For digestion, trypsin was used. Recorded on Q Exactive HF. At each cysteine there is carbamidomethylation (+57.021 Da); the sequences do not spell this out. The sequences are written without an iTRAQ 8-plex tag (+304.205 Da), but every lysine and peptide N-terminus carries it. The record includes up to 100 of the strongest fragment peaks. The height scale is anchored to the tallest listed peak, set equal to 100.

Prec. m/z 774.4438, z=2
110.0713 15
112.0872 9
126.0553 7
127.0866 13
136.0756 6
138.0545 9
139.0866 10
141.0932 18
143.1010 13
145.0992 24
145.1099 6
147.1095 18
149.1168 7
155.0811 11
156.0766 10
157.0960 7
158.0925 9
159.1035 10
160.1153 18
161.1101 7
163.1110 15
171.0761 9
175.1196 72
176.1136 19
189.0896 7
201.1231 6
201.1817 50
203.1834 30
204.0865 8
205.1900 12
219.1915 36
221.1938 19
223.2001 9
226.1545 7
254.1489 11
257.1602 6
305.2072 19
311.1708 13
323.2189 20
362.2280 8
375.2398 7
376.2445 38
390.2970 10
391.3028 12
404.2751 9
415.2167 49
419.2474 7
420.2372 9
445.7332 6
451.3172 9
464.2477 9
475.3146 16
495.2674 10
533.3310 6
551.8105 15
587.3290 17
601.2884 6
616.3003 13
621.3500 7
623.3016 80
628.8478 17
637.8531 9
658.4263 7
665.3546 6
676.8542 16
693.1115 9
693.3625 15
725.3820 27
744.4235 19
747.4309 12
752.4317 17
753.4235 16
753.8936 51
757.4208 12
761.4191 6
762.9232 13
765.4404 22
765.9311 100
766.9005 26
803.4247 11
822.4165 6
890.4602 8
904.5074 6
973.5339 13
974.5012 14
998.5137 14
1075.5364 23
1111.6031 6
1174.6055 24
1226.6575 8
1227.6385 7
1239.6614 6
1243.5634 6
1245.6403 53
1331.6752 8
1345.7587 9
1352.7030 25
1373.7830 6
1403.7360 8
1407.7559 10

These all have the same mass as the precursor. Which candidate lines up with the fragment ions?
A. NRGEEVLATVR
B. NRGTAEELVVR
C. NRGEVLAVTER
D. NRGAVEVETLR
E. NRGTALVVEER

Choice A, NRGEEVLATVR. The matched b and y ions number 13 for A, 6 for B, 5 for C, 4 for D and 5 for E.

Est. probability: 99%
Marked peaks:
mz,ion
175.1196,y1
375.2398,y3
658.4263,y6
973.5339,y9
419.2474,b1
761.4191,b4
890.4602,b5
445.7332,b5²⁺
495.2674,b6²⁺
551.8105,b7²⁺
587.3290,b8²⁺
637.8531,b9²⁺
1373.7830,b10
158.0925,y1-NH3
257.1602,y2-NH3
1111.6031,y10-H2O
628.8478,b9-H2O²⁺
765.4404,p-H2O²⁺
765.9311,p-NH3²⁺
112.0872,imm(R-NH3)